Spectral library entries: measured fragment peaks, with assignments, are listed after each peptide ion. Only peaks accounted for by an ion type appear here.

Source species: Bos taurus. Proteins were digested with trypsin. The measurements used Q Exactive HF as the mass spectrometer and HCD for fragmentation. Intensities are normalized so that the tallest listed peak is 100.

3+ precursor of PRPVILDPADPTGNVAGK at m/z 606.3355
• 147.113;100 y1
• 254.161;8 b2
• 257.160;12 y3-H2O
• 258.144;17 y3-NH3
• 275.170;14 y3
• 284.125;31 int DPA
• 372.204;11 y8++
• 399.149;8 int DPAD
• 545.309;6 y6
• 563.366;19 b5
• 646.349;7 y7
• 676.445;13 b6
• 743.404;36 y8
• 791.478;57 b7
• 858.429;15 y9
• 929.464;8 y10
• 1026.535;18 y11
• 1074.581;11 b10
How sure: 0.99

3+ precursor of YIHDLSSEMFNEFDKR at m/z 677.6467
• 175.119;41 y1
• 201.124;12 int LS
• 249.160;49 a2
• 251.149;9 int IH
• 253.091;27 int HD
• 262.117;8 int FN
• 303.214;100 y2
• 396.198;9 b3-H2O
• 414.213;23 b3
• 418.241;12 y3
• 529.234;16 b4
• 565.307;33 y4
• 585.601;12 y14+++
• 642.324;12 b5
• 669.284;24 b11++
• 694.351;27 y5
• 751.841;11 y12++
• 791.365;25 y6-NH3
• 808.393;58 y6
• 816.380;9 b7
• 927.419;17 b8-H2O
• 938.431;14 y7-NH3
• 945.438;28 b8
• 955.460;33 y7
• 1058.451;9 b9-H2O
• 1076.464;19 b9
• 1086.502;14 y8
How sure: 0.99